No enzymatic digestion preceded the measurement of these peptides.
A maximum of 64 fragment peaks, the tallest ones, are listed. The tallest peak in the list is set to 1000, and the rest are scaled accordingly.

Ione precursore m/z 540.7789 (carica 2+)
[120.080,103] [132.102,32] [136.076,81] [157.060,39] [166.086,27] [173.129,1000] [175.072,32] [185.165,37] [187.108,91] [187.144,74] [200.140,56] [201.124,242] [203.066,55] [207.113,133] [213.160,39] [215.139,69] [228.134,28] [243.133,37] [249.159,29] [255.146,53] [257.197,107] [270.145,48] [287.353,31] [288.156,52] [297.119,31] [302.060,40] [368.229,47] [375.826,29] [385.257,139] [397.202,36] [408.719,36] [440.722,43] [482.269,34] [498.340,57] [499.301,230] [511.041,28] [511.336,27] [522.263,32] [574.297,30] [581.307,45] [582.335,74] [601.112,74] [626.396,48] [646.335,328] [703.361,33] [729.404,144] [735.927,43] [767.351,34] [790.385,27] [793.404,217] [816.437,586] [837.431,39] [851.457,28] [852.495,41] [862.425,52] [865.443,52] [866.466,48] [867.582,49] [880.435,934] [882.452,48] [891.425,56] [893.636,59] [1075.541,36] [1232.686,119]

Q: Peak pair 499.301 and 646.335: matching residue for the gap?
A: The gap is 147.034, which matches methionine (M) with oxidation, residue mass 147.035.

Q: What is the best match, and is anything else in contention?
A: SLSFM[Oxidation]NPRL [99%]

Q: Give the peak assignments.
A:
imm F 120.080
y1 132.102
a2 173.129
b2 201.124
b3-H2O 270.145
b3 288.156
y3-NH3 368.229
y3 385.257
y6++ 397.202
y7++ 440.722
y4-NH3 482.269
y4 499.301
y5-CH4SO 582.335
y5 646.335
y6-CH4SO 729.404
y6 793.404
y7-CH4SO 816.437
y7-H2O 862.425
y7 880.435

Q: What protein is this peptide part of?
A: AP-3 complex subunit mu-1 (AP3M1, Q9Y2T2), residues 219 to 227.

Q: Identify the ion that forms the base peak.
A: Ion a2 is the peak at m/z 173.129: the first 2 residues (SL), charge 1+, minus CO.